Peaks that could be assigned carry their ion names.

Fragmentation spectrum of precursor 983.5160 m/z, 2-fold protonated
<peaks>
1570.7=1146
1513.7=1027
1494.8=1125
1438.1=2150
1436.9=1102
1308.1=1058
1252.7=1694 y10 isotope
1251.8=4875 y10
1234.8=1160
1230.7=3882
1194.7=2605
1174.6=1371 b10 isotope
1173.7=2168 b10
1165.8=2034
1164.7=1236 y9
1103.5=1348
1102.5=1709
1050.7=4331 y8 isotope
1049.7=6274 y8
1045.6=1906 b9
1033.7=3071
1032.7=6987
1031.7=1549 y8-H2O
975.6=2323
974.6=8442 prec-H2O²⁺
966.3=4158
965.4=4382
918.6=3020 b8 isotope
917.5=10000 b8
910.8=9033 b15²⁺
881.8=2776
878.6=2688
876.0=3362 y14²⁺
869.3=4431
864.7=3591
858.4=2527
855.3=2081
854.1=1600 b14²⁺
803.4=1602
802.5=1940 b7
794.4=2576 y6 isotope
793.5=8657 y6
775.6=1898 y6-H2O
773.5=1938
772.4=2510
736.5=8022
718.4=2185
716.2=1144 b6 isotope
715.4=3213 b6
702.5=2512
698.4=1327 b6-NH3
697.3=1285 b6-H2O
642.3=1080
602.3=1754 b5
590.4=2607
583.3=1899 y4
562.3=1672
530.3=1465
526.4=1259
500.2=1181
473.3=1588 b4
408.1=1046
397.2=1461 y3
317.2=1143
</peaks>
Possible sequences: {"SQKEEISDQKPIE(cam)HIK": "20%", "SQKEEISDQKPIEH(cam)IK": "20%", "SQKEEISDQK(cam)PIEHIK": "10%", "SQKEEISD(cam)QKPIEHIK": "10%"}

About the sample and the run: Sample from Saccharomyces cerevisiae. Recorded for this sample: material: Snf2-GFP affinity purification; extract: GFP nanobody pull-down, in-gel trypsin digest. Proteolysis: trypsin. Instrument = Orbitrap Fusion. Low-resolution MS/MS; allow 0.5 m/z on fragment masses.